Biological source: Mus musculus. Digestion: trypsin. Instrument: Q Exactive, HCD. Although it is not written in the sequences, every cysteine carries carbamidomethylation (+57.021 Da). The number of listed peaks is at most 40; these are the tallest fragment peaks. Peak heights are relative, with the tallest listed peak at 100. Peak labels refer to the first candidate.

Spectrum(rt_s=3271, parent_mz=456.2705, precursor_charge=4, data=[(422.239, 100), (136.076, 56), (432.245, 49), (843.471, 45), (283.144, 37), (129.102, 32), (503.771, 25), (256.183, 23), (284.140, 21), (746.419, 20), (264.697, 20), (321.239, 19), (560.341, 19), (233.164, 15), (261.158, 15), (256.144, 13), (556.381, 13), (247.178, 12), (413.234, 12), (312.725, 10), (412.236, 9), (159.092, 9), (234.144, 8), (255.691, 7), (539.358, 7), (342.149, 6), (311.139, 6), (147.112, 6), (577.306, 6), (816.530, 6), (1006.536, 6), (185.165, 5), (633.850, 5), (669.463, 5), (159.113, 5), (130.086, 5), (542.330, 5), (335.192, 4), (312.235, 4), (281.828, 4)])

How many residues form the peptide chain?
It contains 15 residues.

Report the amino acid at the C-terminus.
K, lysine.

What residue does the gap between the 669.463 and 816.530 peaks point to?
The gap equals 147.067 and corresponds to phenylalanine (F), which has a residue mass of 147.068.

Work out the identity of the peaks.
147.11  y1 +K
234.14  y2 +S
335.19  y3 +T
432.25  y4 +P
560.34  y5 +K
746.42  y6 +W
843.47  y7 +P
422.24  y7 2+
281.83  y7 3+
1006.54  y8 +Y
503.77  y8 2+
577.31  y9 2+ +F
633.85  y10 2+ +L
129.10  b2 2+ +KK
556.38  b5 +LSV
669.46  b6 +L
816.53  b7 +F
130.09  y1-NH3
159.09  y3-H2O 2+
542.33  y5-H2O
413.23  y7-H2O 2+
539.36  b5-NH3
233.16  int. LF-CO
256.14  int. PW-CO
261.16  int. LF
283.14  int. FY-CO
284.14  int. PW
311.14  int. FY
412.24  int. PWK
136.08  imm Y

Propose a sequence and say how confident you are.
{"KKLSVLFYPWKPTSK": "99%"}

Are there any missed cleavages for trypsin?
Missed cleavage count: 2; located after K1 and K2.

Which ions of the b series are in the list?
b2, b5, b6 and b7.

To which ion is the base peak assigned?
What appears at m/z 422.239 is y7 2+, namely the last 7 residues (PWKPTSK), charge 2+.